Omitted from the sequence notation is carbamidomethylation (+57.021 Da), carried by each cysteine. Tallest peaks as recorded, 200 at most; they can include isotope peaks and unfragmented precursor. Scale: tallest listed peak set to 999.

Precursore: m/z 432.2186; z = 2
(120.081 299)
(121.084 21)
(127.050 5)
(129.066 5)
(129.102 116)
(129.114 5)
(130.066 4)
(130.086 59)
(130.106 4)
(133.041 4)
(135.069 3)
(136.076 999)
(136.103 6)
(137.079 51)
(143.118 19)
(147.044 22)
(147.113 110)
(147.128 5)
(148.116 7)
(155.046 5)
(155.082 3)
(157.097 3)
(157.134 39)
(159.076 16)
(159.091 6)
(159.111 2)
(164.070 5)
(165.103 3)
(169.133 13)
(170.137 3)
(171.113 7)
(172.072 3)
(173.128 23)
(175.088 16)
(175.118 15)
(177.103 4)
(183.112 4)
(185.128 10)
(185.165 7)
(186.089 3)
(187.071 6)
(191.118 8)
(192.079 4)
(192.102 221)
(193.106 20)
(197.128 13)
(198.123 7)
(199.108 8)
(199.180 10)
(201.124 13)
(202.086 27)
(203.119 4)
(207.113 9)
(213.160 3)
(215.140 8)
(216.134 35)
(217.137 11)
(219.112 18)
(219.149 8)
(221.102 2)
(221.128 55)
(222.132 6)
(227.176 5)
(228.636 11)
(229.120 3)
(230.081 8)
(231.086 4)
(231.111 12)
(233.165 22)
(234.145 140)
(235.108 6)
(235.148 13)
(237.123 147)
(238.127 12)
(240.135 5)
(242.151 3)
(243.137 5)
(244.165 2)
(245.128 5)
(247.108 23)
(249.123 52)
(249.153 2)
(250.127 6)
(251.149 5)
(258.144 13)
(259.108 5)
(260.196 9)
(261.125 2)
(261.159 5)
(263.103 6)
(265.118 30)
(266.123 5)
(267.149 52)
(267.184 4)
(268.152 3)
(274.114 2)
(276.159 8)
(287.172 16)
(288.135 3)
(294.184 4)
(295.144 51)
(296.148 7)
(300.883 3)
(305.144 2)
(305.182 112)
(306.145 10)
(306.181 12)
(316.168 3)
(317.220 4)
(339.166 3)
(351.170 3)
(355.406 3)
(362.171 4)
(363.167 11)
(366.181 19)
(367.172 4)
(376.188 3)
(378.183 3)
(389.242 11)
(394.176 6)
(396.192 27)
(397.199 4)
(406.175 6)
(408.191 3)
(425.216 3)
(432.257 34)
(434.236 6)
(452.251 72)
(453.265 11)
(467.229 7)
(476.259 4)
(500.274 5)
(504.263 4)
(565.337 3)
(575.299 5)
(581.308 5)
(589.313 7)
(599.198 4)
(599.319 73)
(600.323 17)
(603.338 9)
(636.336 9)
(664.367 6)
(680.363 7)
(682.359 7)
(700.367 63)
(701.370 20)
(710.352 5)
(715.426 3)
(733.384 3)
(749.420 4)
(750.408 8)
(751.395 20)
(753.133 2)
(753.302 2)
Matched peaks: y1 = 147.113; y2 = 234.145; y3 = 305.182; y4 = 452.251; y5 = 599.319; y6 = 700.367; b2 = 265.118; y1-H2O = 129.102; y1-NH3 = 130.086; y2-H2O = 216.134; y3-H2O = 287.172; y4-H2O = 434.236; y5-H2O = 581.308; y6-H2O = 682.359; b2-H2O = 247.108; b3-H2O = 394.176; a2 = 237.123; internal-AS = 159.076; internal-FA-CO = 191.118; internal-FA = 219.112; internal-TF-CO = 221.128; internal-TF-H2O = 231.111; internal-TF = 249.123; internal-FF-CO = 267.149; internal-FAS-H2O = 288.135; internal-FF = 295.144; internal-FAS = 306.145; internal-FFA = 366.181; internal-TFF-H2O = 378.183; internal-TFF = 396.192; internal-TFFA = 467.229; F immonium = 120.081; Y immonium = 136.076; F immonium isotope = 121.084; Y immonium isotope = 137.079; y1 isotope = 148.116; y2-H2O isotope = 217.137; internal-TF-CO isotope = 222.132; y2 isotope = 235.148; a2 isotope = 238.127; internal-TF isotope = 250.127; b2 isotope = 266.123; internal-FF-CO isotope = 268.152; internal-FF isotope = 296.148; internal-TFF isotope = 397.199; y5 isotope = 600.323; y6 isotope = 701.370
Assignment: YTFFASK (0.99)
Molecular formula: C43H58N8O11; Calculated mass: 862.4225 Da; Backbone bonds with an ion: 6 of 6; Observed mass: 862.423 Da; Order not shown by the fragments: none

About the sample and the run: Digested with trypsin. MS/MS on Q Exactive HF, fragmentation by HCD.